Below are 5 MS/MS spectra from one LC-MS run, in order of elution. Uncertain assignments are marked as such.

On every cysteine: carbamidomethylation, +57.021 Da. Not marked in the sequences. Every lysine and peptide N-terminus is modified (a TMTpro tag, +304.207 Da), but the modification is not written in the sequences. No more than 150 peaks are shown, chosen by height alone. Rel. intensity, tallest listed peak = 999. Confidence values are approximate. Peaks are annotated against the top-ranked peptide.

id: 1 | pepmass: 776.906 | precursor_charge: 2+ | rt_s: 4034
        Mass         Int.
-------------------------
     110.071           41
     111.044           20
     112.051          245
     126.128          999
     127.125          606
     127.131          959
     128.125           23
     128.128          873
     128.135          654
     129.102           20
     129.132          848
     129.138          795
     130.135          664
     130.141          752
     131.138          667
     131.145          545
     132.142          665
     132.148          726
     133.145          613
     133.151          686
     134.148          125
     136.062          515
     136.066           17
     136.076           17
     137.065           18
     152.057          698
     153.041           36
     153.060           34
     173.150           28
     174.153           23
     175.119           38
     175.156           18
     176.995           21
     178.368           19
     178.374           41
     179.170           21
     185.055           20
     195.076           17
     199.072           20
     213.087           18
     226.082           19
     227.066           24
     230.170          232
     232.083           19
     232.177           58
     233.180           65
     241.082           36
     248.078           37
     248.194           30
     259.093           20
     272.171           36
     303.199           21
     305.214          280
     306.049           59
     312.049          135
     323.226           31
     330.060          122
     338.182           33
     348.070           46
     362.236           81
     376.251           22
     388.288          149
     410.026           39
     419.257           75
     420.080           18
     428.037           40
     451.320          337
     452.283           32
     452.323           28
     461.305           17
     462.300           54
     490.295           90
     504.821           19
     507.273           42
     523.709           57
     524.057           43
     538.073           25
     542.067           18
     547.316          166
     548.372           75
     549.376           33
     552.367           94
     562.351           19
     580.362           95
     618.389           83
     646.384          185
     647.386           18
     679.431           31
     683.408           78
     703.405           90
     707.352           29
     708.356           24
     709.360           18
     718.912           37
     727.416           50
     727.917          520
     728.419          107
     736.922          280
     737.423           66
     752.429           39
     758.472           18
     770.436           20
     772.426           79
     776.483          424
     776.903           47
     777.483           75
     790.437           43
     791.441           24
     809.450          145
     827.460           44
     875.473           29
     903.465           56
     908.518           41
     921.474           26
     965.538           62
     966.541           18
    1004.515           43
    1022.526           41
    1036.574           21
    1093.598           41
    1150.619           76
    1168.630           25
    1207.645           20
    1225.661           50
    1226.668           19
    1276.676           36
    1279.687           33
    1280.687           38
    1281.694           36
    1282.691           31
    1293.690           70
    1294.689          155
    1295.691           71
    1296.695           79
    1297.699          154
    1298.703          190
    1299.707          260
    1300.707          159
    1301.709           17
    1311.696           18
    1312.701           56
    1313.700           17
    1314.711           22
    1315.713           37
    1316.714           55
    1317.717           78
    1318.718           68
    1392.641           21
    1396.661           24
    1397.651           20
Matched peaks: y1+ 451.320 | y2+ 552.367 | y3+ 683.408 | b1+ 362.236 | b2+ 419.257 | b3+ 490.295 | b4+ 547.316 | b5+ 646.384 | b6+ 703.405 | y4-H3PO4+ 752.429 | y5-H3PO4+ 809.450 | y6-H3PO4+ 908.518 | y7-H3PO4+ 965.538 | y8-H3PO4+ 1036.574 | y9-H3PO4+ 1093.598 | b7-H3PO4+ 772.426 | b8-H3PO4+ 903.465 | b9-H3PO4+ 1004.515 | a3+ 462.300 | a5+ 618.389 | precursor-H3PO4++ 727.917 | precursor++ 776.903 | whole tag 305.214 | reporter 126.128 | reporter 127.125 | reporter 127.131 | reporter 128.125 | reporter 128.128 | reporter 128.135 | reporter 129.132 | reporter 129.138 | reporter 130.135 | reporter 130.141 | reporter 131.138 | reporter 131.145 | reporter 132.142 | reporter 132.148 | reporter 133.145 | reporter 133.151 | reporter 134.148 | y1+ 13C 452.323 | b5+ 13C 647.386 | precursor-H3PO4++ 13C 728.419 | y7-H3PO4+ 13C 966.541
Putative IDs:
1. GGAGVGS[+79.9663]MTK | almost certain
Explained intensity: 67% | Cleavages seen: 9 of 9

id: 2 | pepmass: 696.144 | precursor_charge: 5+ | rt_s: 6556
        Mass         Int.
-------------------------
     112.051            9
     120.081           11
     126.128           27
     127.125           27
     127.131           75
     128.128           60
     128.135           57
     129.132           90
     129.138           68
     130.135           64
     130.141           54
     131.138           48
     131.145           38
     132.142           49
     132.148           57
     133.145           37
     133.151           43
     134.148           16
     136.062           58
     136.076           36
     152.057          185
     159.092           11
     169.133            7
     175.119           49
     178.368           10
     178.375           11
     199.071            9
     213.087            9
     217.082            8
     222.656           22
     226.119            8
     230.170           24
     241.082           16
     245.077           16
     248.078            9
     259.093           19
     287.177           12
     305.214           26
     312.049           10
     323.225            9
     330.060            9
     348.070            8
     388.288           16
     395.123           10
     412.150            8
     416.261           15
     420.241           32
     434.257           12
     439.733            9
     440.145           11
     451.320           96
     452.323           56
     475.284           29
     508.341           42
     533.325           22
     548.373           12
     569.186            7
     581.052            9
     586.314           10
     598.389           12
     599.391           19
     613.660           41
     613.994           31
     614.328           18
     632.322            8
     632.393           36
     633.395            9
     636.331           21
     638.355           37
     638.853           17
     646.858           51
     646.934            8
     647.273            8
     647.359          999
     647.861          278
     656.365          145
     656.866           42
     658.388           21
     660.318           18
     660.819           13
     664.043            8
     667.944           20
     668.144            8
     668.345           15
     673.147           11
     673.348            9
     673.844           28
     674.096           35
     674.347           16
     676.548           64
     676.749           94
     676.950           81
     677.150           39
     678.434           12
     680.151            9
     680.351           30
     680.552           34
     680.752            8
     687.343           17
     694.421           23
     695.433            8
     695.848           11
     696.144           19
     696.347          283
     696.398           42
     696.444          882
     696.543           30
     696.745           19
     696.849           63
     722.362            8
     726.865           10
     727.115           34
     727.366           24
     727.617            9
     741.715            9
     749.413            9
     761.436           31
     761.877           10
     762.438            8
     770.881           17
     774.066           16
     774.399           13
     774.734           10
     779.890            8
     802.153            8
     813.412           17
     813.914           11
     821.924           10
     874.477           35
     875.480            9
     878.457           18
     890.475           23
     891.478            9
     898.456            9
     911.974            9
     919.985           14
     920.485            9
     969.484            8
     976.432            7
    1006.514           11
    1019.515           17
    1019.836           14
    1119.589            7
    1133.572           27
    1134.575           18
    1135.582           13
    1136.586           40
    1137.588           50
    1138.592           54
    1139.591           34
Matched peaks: y1+ 175.119 | y3++ 222.656 | y4++ 287.177 | y9++ 586.314 | y12++ 821.924 | y14++ 919.985 | y14+++ 613.660 | y18+++ 741.715 | y19+++ 774.066 | y12-NH3++ 813.412 | y16-NH3++ 1019.515 | b2-H3PO4+ 475.284 | b12-H3PO4++ 770.881 | precursor-H3PO4^5 676.548 | precursor^5 696.144 | immonium W 159.092 | whole tag 305.214 | reporter 126.128 | reporter 127.125 | reporter 127.131 | reporter 128.128 | reporter 128.135 | reporter 129.132 | reporter 129.138 | reporter 130.135 | reporter 130.141 | reporter 131.138 | reporter 131.145 | reporter 132.142 | reporter 132.148 | reporter 133.145 | reporter 133.151 | reporter 134.148 | y14+++ 13C 613.994 | y14+++ 13C2 614.328 | precursor-H3PO4^5 13C 676.749 | precursor-H3PO4^5 13C2 676.950 | precursor-H3PO4^5 13C3 677.150 | y19+++ 13C 774.399 | y19+++ 13C2 774.734 | y12-NH3++ 13C 813.914 | y14++ 13C 920.485
Putative IDs:
1. TS[+79.9663]PDSERPPASEPVWERPWSVEEIRR | about even
2. TSPDSERPPAS[+79.9663]EPVWERPWSVEEIRR | less likely
3. T[+79.9663]SPDSERPPASEPVWERPWSVEEIRR | less likely
4. TSPDS[+79.9663]ERPPASEPVWERPWSVEEIRR | less likely

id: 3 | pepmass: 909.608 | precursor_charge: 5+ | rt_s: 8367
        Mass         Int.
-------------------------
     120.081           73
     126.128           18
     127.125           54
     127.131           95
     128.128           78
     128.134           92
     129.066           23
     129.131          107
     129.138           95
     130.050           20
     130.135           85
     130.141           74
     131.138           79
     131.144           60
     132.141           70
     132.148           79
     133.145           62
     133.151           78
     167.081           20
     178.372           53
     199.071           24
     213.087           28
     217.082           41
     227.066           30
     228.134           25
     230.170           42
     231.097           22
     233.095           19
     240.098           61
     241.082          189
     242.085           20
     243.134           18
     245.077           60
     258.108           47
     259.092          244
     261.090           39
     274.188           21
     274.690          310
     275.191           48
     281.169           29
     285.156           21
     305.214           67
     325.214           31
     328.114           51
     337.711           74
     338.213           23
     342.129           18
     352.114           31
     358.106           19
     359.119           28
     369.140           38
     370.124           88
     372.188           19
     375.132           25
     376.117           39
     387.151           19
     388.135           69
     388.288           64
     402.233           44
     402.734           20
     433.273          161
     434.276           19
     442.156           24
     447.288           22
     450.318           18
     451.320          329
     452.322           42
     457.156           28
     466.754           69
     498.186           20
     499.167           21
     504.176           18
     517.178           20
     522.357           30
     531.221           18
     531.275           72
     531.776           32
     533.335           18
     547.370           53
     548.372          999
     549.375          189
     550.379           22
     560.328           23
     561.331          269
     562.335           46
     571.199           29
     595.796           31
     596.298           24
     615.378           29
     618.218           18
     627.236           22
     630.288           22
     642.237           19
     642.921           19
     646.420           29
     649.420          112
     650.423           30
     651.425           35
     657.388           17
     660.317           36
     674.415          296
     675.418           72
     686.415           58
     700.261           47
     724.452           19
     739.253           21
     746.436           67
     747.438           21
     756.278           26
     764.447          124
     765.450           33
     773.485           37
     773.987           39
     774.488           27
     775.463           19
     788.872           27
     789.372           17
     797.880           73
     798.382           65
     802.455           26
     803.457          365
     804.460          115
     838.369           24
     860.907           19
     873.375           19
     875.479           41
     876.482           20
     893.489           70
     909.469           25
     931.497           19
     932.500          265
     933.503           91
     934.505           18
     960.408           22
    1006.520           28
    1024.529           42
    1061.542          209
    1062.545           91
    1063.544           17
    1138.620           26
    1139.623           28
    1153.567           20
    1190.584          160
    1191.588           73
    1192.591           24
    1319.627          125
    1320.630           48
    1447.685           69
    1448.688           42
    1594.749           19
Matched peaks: y1+ 451.320 | y2+ 548.372 | y2++ 274.690 | y3+ 649.420 | y3++ 325.214 | y4+ 764.447 | y5+ 893.489 | y6+ 1024.529 | y7+ 1153.567 | b1+ 433.273 | b2+ 561.331 | b3+ 674.415 | b4+ 803.457 | b5+ 932.500 | b6+ 1061.542 | b7+ 1190.584 | b8+ 1319.627 | b9+ 1447.685 | b10+ 1594.749 | y4-H2O+ 746.436 | y5-H2O+ 875.479 | y6-H2O+ 1006.520 | b3-NH3+ 657.388 | a2+ 533.335 | a3+ 646.420 | a4+ 775.463 | internal SE-H2O 199.071 | internal SE 217.082 | internal DE-H2O 227.066 | internal VQ 228.134 | internal EE-CO 231.097 | internal EM-CO 233.095 | internal EQ-H2O 240.098 | internal EE-H2O 241.082 | internal LE 243.134 | internal DE 245.077 | internal EQ 258.108 | internal EE 259.092 | internal EM 261.090 | internal GVQ 285.156 | internal MDE-H2O 358.106 | internal DEN 359.119 | internal EEQ-H2O 369.140 | internal EEE-H2O 370.124 | internal QMD 375.132 | internal MDE 376.117 | internal EEQ 387.151 | internal EEE 388.135 | internal QMDE 504.176 | internal EEEE 517.178 | immonium F 120.081 | whole tag 305.214 | reporter 126.128 | reporter 127.125 | reporter 127.131 | reporter 128.128 | reporter 128.134 | reporter 129.131 | reporter 129.138 | reporter 130.135 | reporter 130.141 | reporter 131.138 | reporter 131.144 | reporter 132.141 | reporter 132.148 | reporter 133.145 | reporter 133.151 | internal EE-H2O 13C 242.085 | y2++ 13C 275.191 | b1+ 13C 434.276 | y1+ 13C 452.322 | y2+ 13C 549.375 | y2+ 13C2 550.379 | b2+ 13C 562.335 | y3+ 13C 650.423 | b3+ 13C 675.418 | y4-H2O+ 13C 747.438 | y4+ 13C 765.450 | b4+ 13C 804.460 | y5-H2O+ 13C 876.482 | b5+ 13C 933.503 | b5+ 13C2 934.505 | b6+ 13C 1062.545 | b6+ 13C2 1063.544 | b7+ 13C 1191.588 | b7+ 13C2 1192.591 | b8+ 13C 1320.630 | b9+ 13C 1448.688
Putative IDs:
1. QQLEEEEEQFS[+79.9663]GVQMDENVLNANSEEEMEDTPK | more likely than not
2. QQLEEEEEQFSGVQMDENVLNANS[+79.9663]EEEMEDTPK | less likely

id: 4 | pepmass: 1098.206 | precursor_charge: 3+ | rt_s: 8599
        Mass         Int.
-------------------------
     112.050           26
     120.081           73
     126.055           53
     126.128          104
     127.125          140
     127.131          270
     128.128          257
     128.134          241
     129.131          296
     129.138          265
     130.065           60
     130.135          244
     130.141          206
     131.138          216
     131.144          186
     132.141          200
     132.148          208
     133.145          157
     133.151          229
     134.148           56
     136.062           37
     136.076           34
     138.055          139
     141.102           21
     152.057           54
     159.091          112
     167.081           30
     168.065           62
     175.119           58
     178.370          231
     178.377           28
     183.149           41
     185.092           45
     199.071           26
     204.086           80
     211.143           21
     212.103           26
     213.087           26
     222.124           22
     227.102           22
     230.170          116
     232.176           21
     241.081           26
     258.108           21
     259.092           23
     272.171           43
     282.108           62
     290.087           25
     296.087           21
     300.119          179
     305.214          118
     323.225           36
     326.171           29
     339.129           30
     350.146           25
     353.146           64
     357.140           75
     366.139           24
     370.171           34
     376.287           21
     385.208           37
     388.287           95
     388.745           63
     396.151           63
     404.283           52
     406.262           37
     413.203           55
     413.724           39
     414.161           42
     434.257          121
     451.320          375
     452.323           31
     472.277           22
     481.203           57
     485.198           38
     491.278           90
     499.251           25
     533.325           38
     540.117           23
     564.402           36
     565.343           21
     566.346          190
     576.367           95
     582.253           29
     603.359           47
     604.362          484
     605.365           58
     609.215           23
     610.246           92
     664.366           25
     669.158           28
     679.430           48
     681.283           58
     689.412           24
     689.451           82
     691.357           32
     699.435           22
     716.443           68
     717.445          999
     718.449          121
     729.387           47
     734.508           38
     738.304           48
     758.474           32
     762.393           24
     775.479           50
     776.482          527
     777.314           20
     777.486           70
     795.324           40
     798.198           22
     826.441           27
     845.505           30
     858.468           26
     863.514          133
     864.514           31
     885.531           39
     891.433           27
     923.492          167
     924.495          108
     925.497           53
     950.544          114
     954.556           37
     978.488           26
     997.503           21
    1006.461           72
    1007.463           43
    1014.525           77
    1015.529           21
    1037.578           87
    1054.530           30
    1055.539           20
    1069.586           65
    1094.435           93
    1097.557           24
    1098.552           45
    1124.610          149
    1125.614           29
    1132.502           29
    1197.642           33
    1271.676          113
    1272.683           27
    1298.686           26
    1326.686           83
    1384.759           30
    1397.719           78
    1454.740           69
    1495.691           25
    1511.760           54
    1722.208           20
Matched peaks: y1+ 451.320 | y2+ 566.346 | y3+ 679.430 | y4+ 776.482 | y4++ 388.745 | y5+ 863.514 | y6+ 950.544 | y7+ 1037.578 | y8+ 1124.610 | y9+ 1271.676 | y10+ 1384.759 | b1+ 434.257 | b2+ 491.278 | b3+ 604.362 | b4+ 717.445 | b6+ 885.531 | b11+ 1495.691 | y4-H2O+ 758.474 | y5-H2O+ 845.505 | y18-H2O++ 1054.530 | b4-H2O+ 699.435 | b7-H3PO4+ 954.556 | b8-H3PO4+ 1069.586 | b9-H3PO4+ 1197.642 | b10-H3PO4+ 1326.686 | b11-H3PO4+ 1397.719 | b12-H3PO4+ 1454.740 | b13-H3PO4+ 1511.760 | a1+ 406.262 | a3+ 576.367 | a4+ 689.451 | internal PS-H2O 167.081 | internal LP-CO 183.149 | internal PS 185.092 | internal LP 211.143 | internal GGP 212.103 | internal QE 258.108 | internal PSD-H2O 282.108 | internal PSD 300.119 | internal PLD 326.171 | internal GPSD 357.140 | internal SSPL 385.208 | internal PSDI 413.203 | immonium F 120.081 | whole tag 305.214 | reporter 126.128 | reporter 127.125 | reporter 127.131 | reporter 128.128 | reporter 128.134 | reporter 129.131 | reporter 129.138 | reporter 130.135 | reporter 130.141 | reporter 131.138 | reporter 131.144 | reporter 132.141 | reporter 132.148 | reporter 133.145 | reporter 133.151 | reporter 134.148 | y1+ 13C 452.323 | b3+ 13C 605.365 | b4+ 13C 718.449 | y4+ 13C 777.486 | y5+ 13C 864.514 | y8+ 13C 1125.614 | y9+ 13C 1272.683
Putative IDs:
1. EGLLPAS[+79.9663]DQEAGGPSDIFSSSSPLDK | almost certain
Explained intensity: 70% | Cleavages seen: 16 of 25

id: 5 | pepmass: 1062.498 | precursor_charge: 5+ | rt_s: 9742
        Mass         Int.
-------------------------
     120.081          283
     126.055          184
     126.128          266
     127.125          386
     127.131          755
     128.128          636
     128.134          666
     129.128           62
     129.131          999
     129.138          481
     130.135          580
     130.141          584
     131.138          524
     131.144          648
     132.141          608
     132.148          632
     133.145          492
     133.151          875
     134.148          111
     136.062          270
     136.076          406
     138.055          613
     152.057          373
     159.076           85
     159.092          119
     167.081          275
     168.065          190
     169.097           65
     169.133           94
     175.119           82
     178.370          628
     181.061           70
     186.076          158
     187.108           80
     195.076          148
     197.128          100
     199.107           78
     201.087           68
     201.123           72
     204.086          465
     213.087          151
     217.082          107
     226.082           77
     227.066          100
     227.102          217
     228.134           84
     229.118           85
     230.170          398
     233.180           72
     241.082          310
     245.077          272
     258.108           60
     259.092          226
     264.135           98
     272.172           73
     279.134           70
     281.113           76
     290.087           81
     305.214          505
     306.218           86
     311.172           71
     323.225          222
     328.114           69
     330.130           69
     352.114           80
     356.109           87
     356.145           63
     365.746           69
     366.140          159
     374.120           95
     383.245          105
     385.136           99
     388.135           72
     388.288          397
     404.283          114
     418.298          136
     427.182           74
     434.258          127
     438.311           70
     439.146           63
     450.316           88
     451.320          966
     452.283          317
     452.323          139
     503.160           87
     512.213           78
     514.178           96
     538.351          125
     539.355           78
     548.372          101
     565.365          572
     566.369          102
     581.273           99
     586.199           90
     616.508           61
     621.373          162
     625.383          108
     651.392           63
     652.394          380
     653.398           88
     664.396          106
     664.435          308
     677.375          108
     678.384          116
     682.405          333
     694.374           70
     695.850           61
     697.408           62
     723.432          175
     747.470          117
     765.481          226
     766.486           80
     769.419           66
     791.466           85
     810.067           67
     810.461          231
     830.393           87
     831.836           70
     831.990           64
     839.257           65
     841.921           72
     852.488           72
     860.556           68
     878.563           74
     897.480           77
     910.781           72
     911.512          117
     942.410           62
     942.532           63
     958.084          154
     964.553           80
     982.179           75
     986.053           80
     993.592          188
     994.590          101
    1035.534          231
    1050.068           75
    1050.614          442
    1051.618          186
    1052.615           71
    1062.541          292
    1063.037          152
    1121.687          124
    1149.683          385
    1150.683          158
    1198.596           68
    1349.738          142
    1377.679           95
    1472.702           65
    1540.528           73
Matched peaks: y1+ 451.320 | y3+ 652.394 | y4+ 723.432 | y5+ 810.461 | y6+ 911.512 | y10+ 1349.738 | y14++ 1050.068 | b1+ 452.283 | b2+ 565.365 | b3+ 664.435 | b4+ 765.481 | b5+ 878.563 | b6+ 993.592 | b7+ 1050.614 | b8+ 1149.683 | b4-H2O+ 747.470 | b5-H2O+ 860.556 | a8+ 1121.687 | internal PVN 311.172 | internal EEE 388.135 | internal MCF 439.146 | internal GMK 621.373 | immonium F 120.081 | immonium Y 136.076 | whole tag 305.214 | reporter 126.128 | reporter 127.125 | reporter 127.131 | reporter 128.128 | reporter 128.134 | reporter 129.128 | reporter 129.131 | reporter 129.138 | reporter 130.135 | reporter 130.141 | reporter 131.138 | reporter 131.144 | reporter 132.141 | reporter 132.148 | reporter 133.145 | reporter 133.151 | reporter 134.148 | whole tag 13C 306.218 | y1+ 13C 452.323 | b2+ 13C 566.369 | y3+ 13C 653.398 | b4+ 13C 766.486 | b6+ 13C 994.590 | b7+ 13C 1051.618 | b7+ 13C2 1052.615 | b8+ 13C 1150.683
Putative IDs:
1. FIVTLDGVPS[+79.9663]PPGYM[+15.9949]S[+79.9663]DQEEEMCFEGMKPVNQTSASNK | about even
2. FIVTLDGVPS[+79.9663]PPGY[+79.9663]M[+15.9949]SDQEEEMCFEGMKPVNQTSASNK | less likely
3. FIVTLDGVPS[+79.9663]PPGY[+79.9663]MSDQEEEM[+15.9949]CFEGMKPVNQTSASNK | less likely

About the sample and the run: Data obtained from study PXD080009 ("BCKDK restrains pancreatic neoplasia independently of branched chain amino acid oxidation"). Sample: Mus musculus. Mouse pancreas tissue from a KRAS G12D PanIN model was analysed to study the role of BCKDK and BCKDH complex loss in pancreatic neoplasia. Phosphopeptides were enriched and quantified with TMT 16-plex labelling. The sample: material: pancreas tissue; extract: phosphopeptide enrichment (Fe-NTA). Proteolytic enzyme: trypsin. Setup: Orbitrap Fusion Lumos, HCD.